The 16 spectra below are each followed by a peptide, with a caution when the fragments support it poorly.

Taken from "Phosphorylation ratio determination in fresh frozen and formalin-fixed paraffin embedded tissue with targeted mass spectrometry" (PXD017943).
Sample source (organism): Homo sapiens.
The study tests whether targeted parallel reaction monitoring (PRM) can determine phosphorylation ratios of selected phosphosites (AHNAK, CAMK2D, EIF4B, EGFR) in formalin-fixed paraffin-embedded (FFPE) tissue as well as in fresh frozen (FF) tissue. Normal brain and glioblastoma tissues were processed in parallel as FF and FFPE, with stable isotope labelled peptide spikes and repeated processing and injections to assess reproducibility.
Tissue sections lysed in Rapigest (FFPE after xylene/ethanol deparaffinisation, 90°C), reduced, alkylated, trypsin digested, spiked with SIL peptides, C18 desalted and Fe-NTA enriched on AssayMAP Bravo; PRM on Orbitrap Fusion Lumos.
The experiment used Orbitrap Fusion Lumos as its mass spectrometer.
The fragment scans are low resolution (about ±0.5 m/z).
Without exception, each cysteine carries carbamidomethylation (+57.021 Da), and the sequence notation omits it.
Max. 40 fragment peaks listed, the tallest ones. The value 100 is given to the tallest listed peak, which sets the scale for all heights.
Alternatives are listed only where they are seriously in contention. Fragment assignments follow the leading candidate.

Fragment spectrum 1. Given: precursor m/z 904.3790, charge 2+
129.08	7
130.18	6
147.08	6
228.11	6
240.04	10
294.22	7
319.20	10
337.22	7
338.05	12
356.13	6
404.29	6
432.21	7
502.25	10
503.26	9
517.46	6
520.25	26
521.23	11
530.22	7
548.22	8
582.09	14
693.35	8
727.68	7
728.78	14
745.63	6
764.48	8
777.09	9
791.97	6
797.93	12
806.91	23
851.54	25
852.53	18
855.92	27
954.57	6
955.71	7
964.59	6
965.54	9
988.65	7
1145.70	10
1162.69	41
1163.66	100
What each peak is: none made
Shortlist: unknown

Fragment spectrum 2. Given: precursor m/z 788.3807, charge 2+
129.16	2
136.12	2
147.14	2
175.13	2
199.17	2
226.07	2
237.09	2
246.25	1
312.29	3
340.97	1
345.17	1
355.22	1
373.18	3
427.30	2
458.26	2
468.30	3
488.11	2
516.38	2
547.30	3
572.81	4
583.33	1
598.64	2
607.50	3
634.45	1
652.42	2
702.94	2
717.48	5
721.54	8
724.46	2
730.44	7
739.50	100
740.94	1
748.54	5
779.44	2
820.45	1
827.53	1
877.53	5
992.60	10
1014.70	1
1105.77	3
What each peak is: 547.30 y5+; 572.81 y11++; 652.42 b13-H3PO4++; 739.50 precursor-H3PO4++
Shortlist:
1) T[+79.9663]YSLGSALRPSTSR (60%)
2) TYS[+79.9663]LGSALRPSTSR (30%)
3) TY[+79.9663]SLGSALRPSTSR (5%)
Species: Homo sapiens

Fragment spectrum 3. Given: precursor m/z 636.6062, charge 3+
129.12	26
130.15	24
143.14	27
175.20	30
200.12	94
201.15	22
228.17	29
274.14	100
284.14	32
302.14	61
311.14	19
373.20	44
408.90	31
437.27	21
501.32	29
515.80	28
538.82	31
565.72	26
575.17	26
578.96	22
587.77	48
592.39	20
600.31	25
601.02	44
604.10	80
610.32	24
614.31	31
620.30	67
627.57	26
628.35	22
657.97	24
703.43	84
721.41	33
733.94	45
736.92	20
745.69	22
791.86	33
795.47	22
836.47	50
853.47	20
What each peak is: none made
Shortlist: unidentified

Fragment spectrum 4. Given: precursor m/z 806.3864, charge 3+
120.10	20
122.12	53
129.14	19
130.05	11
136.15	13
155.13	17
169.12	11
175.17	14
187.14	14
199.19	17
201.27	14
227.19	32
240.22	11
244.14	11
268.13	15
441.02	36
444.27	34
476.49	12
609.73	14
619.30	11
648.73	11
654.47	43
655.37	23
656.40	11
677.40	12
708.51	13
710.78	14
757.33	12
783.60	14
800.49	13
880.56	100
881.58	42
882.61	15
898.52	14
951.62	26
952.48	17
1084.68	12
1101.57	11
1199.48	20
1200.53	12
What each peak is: none made
Shortlist: no peptide assigned

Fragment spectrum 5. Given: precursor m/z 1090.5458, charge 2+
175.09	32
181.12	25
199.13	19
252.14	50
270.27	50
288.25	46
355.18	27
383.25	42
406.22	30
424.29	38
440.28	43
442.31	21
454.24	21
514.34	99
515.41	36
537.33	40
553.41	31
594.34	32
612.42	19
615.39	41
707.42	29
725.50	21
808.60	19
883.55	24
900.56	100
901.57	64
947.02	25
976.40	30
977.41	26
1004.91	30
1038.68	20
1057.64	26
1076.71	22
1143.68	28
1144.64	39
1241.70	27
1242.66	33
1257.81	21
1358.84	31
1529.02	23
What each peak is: 175.09 y1+ +R; 288.25 y2+ +L; 514.34 y4+ +PE; 615.39 y5+ +T; 900.56 y8+ +PTS; 1241.70 y11+ +SSS[+79.9663]; 1004.91 y19++; 442.31 b5+; 612.42 b7+ +LG; 725.50 b8+ +I; 883.55 y8-NH3+; 1143.68 y11-H3PO4+; 947.02 y18-H2O++; 252.14 b3-H2O+; 424.29 b5-H2O+; 537.33 b6-H2O+; 594.34 b7-H2O+; 707.42 b8-H2O+; 808.60 b9-H2O+; 270.27 b3+ or y2-H2O+; 515.41 y4+ iso1; 901.57 y8+ iso1
Shortlist:
1) TAPTALGITLSSS[+79.9663]PTSTPELR (80%)
2) TAPTALGITLSS[+79.9663]SPTSTPELR (15%)
Species: Homo sapiens

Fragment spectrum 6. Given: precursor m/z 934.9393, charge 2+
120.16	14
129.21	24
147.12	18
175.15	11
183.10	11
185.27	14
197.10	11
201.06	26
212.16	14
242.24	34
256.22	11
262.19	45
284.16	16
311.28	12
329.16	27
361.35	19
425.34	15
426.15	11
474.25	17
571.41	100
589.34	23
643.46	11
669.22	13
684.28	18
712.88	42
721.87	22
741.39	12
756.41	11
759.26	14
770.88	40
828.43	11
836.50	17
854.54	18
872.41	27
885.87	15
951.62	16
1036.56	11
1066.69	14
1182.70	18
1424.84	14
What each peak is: 147.12 y1+ +K; 262.19 y2+ +D; 361.35 y3+ +V; 474.25 y4+ +L; 571.41 y5+ +P; 684.28 y6+ +L; 1182.70 y10+; 770.88 y14++; 242.24 b3+ +GAL; 329.16 b4+ +S; 854.54 y8-H3PO4+; 721.87 y14-H3PO4++; 311.28 b4-H2O+; 669.22 b8-H2O+; 129.21 b2+ or y1-H2O+; 885.87 precursor-H3PO4++; 120.16 F immonium
Shortlist:
1) GALSPGGFDDS[+79.9663]TLPLVDK (70%)
2) GALSPGGFDDST[+79.9663]LPLVDK (25%)
Species: Homo sapiens

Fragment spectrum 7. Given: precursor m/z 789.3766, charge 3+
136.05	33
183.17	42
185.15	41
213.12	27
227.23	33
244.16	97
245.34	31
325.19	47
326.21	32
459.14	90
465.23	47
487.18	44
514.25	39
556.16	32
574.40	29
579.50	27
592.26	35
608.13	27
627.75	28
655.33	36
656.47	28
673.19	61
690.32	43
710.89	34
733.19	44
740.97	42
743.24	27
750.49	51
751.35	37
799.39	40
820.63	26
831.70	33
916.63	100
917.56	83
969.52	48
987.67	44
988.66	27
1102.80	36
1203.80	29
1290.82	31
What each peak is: none made
Shortlist: no confident match

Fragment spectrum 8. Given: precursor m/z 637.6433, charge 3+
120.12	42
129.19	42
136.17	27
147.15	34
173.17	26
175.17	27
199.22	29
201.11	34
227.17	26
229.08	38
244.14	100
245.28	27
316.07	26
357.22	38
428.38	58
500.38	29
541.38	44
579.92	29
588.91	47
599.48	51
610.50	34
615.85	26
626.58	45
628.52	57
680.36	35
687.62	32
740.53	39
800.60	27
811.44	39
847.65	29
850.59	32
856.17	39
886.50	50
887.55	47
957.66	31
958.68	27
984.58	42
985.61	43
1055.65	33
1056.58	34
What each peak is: 147.15 y1+ +K; 244.14 y2+ +P; 984.58 y9+; 1055.65 y10+ +A; 229.08 b2+ +VE; 357.22 b3+ +Q; 428.38 b4+ +A; 541.38 b5+ +L; 628.52 b6+ +S; 129.19 y1-H2O+; 227.17 y2-NH3+; 201.11 a2+
Shortlist:
1) VEQALSEVASSLQSS[+79.9663]APK (55%)
2) VEQALSEVASSLQS[+79.9663]SAPK (40%)
Species: Homo sapiens

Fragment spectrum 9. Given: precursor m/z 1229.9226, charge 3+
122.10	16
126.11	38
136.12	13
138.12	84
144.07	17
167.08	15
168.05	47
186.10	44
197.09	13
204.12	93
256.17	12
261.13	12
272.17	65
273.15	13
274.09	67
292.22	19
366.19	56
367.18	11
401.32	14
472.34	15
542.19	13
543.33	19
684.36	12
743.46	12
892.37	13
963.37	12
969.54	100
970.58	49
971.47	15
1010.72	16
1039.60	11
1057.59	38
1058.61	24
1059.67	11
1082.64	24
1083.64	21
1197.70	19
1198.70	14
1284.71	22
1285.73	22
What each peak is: none made
Shortlist: no reliable match

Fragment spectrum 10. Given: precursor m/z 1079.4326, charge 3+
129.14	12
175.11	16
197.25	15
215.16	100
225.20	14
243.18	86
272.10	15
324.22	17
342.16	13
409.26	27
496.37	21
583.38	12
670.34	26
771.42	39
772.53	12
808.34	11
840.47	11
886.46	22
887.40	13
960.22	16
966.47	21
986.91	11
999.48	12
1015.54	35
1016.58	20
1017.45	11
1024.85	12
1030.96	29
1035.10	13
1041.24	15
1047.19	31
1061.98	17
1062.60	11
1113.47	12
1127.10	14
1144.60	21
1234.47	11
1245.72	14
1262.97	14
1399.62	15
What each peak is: 175.11 y1+ +R; 409.26 y3+ +PH; 496.37 y4+ +S; 583.38 y5+ +S; 670.34 y6+ +S; 771.42 y7+ +T; 886.46 y8+ +D; 1015.54 y9+ +E; 1144.60 y10+ +E; 1245.72 y11+ +T; 1024.85 y18++; 243.18 b2+ +EL; 342.16 b3+ +V; 1061.98 y20-H3PO4++; 225.20 b2-H2O+; 324.22 b3-H2O+; 999.48 b10-NH3+; 1062.60 b21-H3PO4++; 1127.10 b22-H3PO4++; 215.16 a2+; 772.53 y7+ iso1
Shortlist:
1) ELVGDTGSQEGDHEPS[+79.9663]GSETEEDTSSSPHR (50%)
2) ELVGDTGSQEGDHEPSGS[+79.9663]ETEEDTSSSPHR (45%)
Species: Homo sapiens

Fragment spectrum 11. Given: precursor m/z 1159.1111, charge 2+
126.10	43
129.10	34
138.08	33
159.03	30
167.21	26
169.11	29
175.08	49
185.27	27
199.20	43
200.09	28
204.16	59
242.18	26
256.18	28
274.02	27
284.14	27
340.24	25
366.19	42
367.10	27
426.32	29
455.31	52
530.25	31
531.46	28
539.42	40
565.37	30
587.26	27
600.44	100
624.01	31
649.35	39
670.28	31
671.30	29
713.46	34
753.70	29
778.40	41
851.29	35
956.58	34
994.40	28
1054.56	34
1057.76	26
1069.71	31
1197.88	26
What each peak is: none made
Shortlist: unidentified

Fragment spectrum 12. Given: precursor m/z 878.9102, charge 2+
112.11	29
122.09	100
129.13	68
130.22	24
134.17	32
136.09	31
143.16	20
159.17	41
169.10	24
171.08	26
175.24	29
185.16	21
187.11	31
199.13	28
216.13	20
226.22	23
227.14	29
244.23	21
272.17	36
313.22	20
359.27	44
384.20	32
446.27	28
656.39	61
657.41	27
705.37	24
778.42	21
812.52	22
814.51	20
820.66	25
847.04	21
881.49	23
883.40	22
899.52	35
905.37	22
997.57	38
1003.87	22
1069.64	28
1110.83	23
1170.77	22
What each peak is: 175.24 y1+ +R; 272.17 y2+ +P; 359.27 y3+ +S; 446.27 y4+ +S; 656.39 y6+ +PL; 997.57 y9+ +SSS[+79.9663]; 187.11 b2+ +SV; 812.52 y8-H3PO4+; 899.52 y9-H3PO4+; 1069.64 y11-H3PO4+; 1170.77 y12-H3PO4+; 169.10 b2-H2O+; 313.22 b4-H2O+; 384.20 b5-H2O+; 159.17 a2+; 657.41 y6+ iso1
Shortlist:
1) SVSGASTGLSSS[+79.9663]PLSSPR (85%)
2) SVSGASTGLSS[+79.9663]SPLSSPR (10%)
Bonds covered: 7 of 17
Species: Homo sapiens

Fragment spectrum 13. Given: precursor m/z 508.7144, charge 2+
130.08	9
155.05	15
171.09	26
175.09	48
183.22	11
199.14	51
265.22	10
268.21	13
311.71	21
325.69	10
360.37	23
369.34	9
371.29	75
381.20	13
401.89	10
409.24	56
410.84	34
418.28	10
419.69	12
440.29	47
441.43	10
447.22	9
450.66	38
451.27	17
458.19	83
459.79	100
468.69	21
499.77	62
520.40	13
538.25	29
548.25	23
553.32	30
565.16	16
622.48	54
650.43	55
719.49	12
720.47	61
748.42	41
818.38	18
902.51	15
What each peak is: 175.09 y1+ +R; 371.29 y3+ +PV; 538.25 y4+ +S[+79.9663]; 818.38 y6+ +S[+79.9663]I; 458.19 y7++ +P; 199.14 b2+ +TP; 440.29 y4-H3PO4+; 553.32 y5-H3PO4+; 720.47 y6-H3PO4+; 409.24 y7-H3PO4++; 268.21 b3-H3PO4+; 381.20 b4-H3PO4+; 548.25 b5-H3PO4+; 171.09 a2+; 451.27 a4+; 459.79 precursor-H3PO4++; 499.77 precursor-H2O++; 441.43 y4-H3PO4+ iso1
Shortlist:
1) TPS[+79.9663]IS[+79.9663]PVR (99%)
Bonds covered: 5 of 7
Species: Homo sapiens

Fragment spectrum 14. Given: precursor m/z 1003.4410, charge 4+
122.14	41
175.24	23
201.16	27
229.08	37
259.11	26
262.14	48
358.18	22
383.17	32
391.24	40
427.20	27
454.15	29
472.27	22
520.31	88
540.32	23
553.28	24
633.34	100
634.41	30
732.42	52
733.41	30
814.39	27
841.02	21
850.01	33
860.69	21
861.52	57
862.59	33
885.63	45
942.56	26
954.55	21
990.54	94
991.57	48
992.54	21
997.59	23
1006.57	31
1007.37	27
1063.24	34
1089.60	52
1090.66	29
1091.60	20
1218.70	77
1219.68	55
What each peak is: none made
Shortlist: none found

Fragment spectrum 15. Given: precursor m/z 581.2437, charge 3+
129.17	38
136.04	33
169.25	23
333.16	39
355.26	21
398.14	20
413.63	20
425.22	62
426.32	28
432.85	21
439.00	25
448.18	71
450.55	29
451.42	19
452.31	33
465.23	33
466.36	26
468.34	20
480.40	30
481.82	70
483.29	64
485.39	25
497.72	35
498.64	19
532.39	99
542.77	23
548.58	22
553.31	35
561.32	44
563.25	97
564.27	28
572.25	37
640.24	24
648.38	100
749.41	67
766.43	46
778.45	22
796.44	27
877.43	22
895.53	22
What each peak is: 333.16 y3+ +GTR; 561.32 y5+ +LD; 648.38 y6+ +S; 749.41 y7+ +T; 468.34 y9++ +SV; 425.22 b3+ +S[+79.9663]RT; 640.24 b6+ +ASG; 398.14 b4-H3PO4+; 355.26 b7-H3PO4++; 548.58 precursor-H3PO4+++
Shortlist:
1) S[+79.9663]RTASGS[+79.9663]SVTSLDGTR (30%)
2) SRT[+79.9663]ASGS[+79.9663]SVTSLDGTR (20%)
3) SRTAS[+79.9663]GS[+79.9663]SVTSLDGTR (20%)
4) S[+79.9663]RTASGSS[+79.9663]VTSLDGTR (5%)

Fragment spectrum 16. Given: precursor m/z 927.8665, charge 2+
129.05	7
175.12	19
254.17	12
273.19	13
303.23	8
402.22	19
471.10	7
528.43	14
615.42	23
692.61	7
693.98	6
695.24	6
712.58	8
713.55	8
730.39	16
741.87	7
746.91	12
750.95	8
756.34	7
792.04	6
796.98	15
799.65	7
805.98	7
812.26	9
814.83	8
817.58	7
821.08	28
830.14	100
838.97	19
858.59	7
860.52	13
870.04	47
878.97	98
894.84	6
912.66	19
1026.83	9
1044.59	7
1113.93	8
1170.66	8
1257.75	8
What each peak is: 175.12 y1+ +R; 303.23 y2+ +K; 273.19 b3+ +TGN; 730.39 y7-H3PO4+; 817.58 y8-H3PO4+; 471.10 b5-H2O+; 695.24 b7-H2O+; 402.22 b4+ or y3+; 528.43 y5-H2O+ or b6-H2O+; 615.42 y6-H3PO4+ or b7-H3PO4+; 878.97 precursor-H3PO4++
Shortlist:
1) TGNESGS[+79.9663]NLSDS[+79.9663]GSVKR (50%)
2) TGNESGSNLS[+79.9663]DS[+79.9663]GSVKR (25%)
3) TGNES[+79.9663]GSNLSDSGS[+79.9663]VKR (5%)
4) TGNESGSNLS[+79.9663]DSGS[+79.9663]VKR (5%)
Species: Homo sapiens